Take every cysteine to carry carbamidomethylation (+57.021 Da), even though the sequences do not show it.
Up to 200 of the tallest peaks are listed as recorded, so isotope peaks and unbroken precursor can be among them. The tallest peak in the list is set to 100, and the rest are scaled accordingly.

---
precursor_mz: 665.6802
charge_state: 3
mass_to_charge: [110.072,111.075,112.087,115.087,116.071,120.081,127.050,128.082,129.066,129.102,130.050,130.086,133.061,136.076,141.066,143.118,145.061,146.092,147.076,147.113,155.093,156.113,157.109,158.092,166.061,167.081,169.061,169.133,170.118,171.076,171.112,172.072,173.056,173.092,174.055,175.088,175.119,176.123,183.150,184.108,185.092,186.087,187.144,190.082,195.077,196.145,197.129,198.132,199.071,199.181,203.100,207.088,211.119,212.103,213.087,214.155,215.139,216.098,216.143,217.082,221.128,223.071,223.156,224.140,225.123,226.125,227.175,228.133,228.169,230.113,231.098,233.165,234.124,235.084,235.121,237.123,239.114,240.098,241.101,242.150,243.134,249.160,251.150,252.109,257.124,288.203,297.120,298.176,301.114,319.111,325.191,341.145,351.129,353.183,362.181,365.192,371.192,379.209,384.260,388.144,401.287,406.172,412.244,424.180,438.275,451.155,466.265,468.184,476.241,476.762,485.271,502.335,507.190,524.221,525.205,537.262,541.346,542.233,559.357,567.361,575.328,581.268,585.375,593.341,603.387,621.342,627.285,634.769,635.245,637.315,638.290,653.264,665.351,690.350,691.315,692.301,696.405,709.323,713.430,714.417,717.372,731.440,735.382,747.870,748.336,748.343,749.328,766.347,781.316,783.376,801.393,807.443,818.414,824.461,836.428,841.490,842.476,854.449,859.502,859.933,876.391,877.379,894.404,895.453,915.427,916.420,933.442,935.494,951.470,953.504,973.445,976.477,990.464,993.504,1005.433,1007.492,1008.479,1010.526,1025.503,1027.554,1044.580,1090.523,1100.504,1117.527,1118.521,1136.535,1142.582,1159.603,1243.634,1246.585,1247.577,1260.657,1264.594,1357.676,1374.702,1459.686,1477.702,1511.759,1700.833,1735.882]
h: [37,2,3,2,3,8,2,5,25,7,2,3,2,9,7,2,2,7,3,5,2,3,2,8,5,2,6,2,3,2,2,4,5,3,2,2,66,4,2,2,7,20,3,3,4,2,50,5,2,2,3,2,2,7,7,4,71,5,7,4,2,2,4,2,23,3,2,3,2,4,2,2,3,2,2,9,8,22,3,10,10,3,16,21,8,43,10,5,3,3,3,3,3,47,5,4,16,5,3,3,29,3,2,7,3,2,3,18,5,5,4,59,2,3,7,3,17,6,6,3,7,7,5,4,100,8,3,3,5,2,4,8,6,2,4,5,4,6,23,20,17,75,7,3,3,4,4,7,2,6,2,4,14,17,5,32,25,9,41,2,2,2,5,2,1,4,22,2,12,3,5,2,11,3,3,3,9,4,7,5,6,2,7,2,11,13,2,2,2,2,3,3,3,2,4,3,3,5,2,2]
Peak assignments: imm H = 110.072, imm H iso1 = 111.075, imm R-NH3 = 112.087, internal DG-CO = 145.061, y1-H2O = 157.109, y1-NH3 = 158.092, internal DG = 173.056, y1 = 175.119, y1 iso1 = 176.123, internal GQ = 186.087, internal TD-H2O = 199.071, internal IL-CO = 199.181, internal QT-H2O = 212.103, internal LQ-CO = 214.155, a2 = 215.139, internal NT = 216.098, a2 iso1 = 216.143, internal TD = 217.082, internal IH-CO = 223.156, b2-H2O = 225.123, b2-H2O iso1 = 226.125, internal IL = 227.175, internal QT = 230.113, internal LQ = 242.150, b2 = 243.134, internal IH = 251.150, internal HN = 252.109, internal QQ = 257.124, y2 = 288.203, internal DGQ = 301.114, b3-H2O = 353.183, internal IHN = 365.192, b3 = 371.192, internal QIH = 379.209, y3-NH3 = 384.260, internal NTDG = 388.144, y3 = 401.287, b4-H2O = 466.265, internal HNTD = 468.184, y4 = 502.335, y5-H2O = 585.375, a5 = 593.341, y5 = 603.387, b5 = 621.342, y6-H2O = 713.430, y6-NH3 = 714.417, b6-H2O = 717.372, y6 = 731.440, b6 = 735.382, y13-NH3++ = 747.870, b7-H2O = 818.414, b7 = 836.428, y7-H2O = 841.490, y7-NH3 = 842.476, y7 = 859.502, b8-H2O = 933.442, b9-H2O = 990.464, b9 = 1008.479, y9-NH3 = 1027.554, y9 = 1044.580, b10-H2O = 1118.521, b10 = 1136.535, y10-NH3 = 1142.582, y10 = 1159.603, y11-NH3 = 1243.634, b11-H2O = 1246.585, b11-NH3 = 1247.577, y11 = 1260.657, b11 = 1264.594, y12-NH3 = 1357.676, y12 = 1374.702, y13 = 1511.759, y15-NH3 = 1735.882
Best hit: ELQIHNTDGQQQTTILR - 99%
Molecular formula: C83H139N27O30
Calculated mass: 1994.0181 Da
Precursor error: +0.3 ppm
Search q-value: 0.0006
Neutral mass: 1994.019 Da

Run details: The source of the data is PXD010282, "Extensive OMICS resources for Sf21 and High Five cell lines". The study's record names Spodoptera frugiperda and Trichoplusia ni. Conditions of this sample: strain: Sf21; material: cells; extract: tryptic peptides, high pH reversed-phase prefractionated; method: MaxQuant Andromeda peak list, HCD FTMS. Digestion was done with trypsin. Where isotope peaks gave a fragment's charge, it was converted to its singly charged m/z.